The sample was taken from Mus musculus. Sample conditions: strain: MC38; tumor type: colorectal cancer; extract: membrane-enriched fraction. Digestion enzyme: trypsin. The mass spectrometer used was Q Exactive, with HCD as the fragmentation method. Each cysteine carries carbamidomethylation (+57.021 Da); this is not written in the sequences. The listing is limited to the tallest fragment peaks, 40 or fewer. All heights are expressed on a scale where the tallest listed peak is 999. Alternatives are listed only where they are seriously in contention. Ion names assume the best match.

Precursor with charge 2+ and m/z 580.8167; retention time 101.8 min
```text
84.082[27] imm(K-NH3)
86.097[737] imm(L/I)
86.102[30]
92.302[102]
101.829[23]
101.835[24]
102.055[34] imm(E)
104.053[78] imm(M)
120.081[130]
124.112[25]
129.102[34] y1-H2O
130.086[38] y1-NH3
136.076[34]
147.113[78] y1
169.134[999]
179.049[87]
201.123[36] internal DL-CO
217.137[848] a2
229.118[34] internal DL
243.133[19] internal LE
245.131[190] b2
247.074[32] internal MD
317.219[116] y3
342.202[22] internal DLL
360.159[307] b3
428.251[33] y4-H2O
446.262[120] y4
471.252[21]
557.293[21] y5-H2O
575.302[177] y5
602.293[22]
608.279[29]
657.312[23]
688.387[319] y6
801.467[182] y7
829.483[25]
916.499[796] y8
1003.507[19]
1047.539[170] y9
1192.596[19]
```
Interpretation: LMDLLEEGLK
P(correct): 99%
Chemical formula: C51H89N11O17S
Precursor mass error: +2.6 ppm
Explained intensity: 73%
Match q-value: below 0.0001
Taxon: Mus musculus
Measured neutral mass: 1159.619 Da
Order taken from the database: G8-L9